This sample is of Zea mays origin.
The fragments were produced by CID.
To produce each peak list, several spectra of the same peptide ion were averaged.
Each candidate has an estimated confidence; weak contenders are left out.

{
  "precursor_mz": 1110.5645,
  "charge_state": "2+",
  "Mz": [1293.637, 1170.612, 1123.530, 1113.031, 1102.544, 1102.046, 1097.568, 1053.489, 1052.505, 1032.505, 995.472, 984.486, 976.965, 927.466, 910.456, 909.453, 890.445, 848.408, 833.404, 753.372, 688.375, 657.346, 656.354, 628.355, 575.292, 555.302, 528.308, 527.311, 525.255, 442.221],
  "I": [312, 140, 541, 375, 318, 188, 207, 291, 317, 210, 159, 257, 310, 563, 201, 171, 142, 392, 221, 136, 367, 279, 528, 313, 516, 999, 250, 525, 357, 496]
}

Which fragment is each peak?
y5 at 575.292, y6 +I at 688.375, y7 +C[Carbamidomethyl] at 848.408, y8 +F at 995.472, y9 +G at 1052.505, y10 +A at 1123.530, y12 +GL at 1293.637, y16++ at 833.404, y20++ at 1032.505, b5 at 442.221, b6 +I at 555.302, b7 +T at 656.354, b10 +N[Deamidated]GV at 927.466, b11 +G at 984.486, b12 +L at 1097.568, b8-H2O at 753.372, b10-H2O at 909.453, b10-NH3 at 910.456, a6 at 527.311, a7 at 628.355, precursor-NH3++ at 1102.046, a6 M+1 at 528.308, precursor-NH3++ M+1 at 1102.544

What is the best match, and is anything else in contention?
GVIDGITN[Deamidated]GVGLAGFC[Carbamidomethyl]IGEEIK
Posterior probability: 0.99
Runners-up: -

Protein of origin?
NAD(P)H-quinone oxidoreductase subunit 5, chloroplastic (ndhF, P46620), residues 691 to 712.

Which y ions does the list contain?
y5, y6, y7, y8, y9, y10, y12, y16 and y20.

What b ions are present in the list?
b5, b6, b7, b10, b11 and b12.